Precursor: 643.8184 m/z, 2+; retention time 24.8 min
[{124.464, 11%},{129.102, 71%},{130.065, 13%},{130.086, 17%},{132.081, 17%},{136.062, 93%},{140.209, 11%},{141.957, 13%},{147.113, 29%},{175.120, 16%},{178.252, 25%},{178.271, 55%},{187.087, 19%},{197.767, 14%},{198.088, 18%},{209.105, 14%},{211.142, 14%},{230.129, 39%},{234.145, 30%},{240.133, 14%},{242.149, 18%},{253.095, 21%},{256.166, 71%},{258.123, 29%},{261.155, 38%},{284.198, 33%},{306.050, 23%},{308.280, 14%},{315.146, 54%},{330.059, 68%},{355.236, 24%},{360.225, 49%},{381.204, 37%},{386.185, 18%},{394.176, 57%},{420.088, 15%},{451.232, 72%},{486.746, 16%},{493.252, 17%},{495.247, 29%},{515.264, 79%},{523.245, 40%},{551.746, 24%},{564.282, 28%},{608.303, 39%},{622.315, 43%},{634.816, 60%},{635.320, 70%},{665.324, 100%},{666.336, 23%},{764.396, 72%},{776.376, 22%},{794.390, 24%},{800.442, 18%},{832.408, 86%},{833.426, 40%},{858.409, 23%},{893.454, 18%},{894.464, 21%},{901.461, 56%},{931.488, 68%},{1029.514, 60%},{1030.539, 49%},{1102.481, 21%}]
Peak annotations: y_1-H2O (129.102) | y_1-NH3 (130.086) | y_1 (147.113) | int(AH) (209.105) | a_2 (230.129) | y_2 (234.145) | b_2 (258.123) | b_3 (315.146) | b_4 (386.185) | y_3 (394.176) | y_8^2 (451.232) | y_9^2 (486.746) | y_4 (493.252) | a_5 (495.247) | y_10^2 (515.264) | b_5 (523.245) | y_5 (564.282) | y_11^2 (608.303) | b_6 (622.315) | precursor-H2O^2 (634.816) | precursor-H2O^2 13C (635.320) | y_6 (665.324) | y_7 (764.396) | b_8-H2O (776.376) | b_8 (794.390) | b_9 (893.454) | y_8 (901.461) | y_10 (1029.514)
Candidate sequences:
#1 AWGAHVTAVC(+57.02)SK | 99%
PTMs: carbamidomethylation on C10
Chemical formula: C56H87N17O16S
Monoisotopic mass: 1285.6237 Da
Mass error: -1.2 ppm
Matched intensity: 52%
Backbone bonds with an ion: 11 of 11
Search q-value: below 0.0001
Source protein: NAD(P)H oxidoreductase RTN4IP1, mitochondrial (Rtn4ip1, Q924D0)
Taxon: Mus musculus

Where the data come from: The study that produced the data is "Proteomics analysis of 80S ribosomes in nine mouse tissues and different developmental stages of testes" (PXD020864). This sample is of Mus musculus origin. The study profiles the protein composition of 80S monosomes purified from nine adult mouse tissues to look for tissue-specific ribosome heterogeneity. It also profiles testes at 1, 2, 3 and 4 weeks after birth to follow ribosome composition during testis development. The sample: material: kidney; time: adult; extract: 80S ribosome (monosome) proteins. The peptides come from proteins digested with trypsin. Data were collected with HCD fragmentation on Orbitrap Fusion Lumos.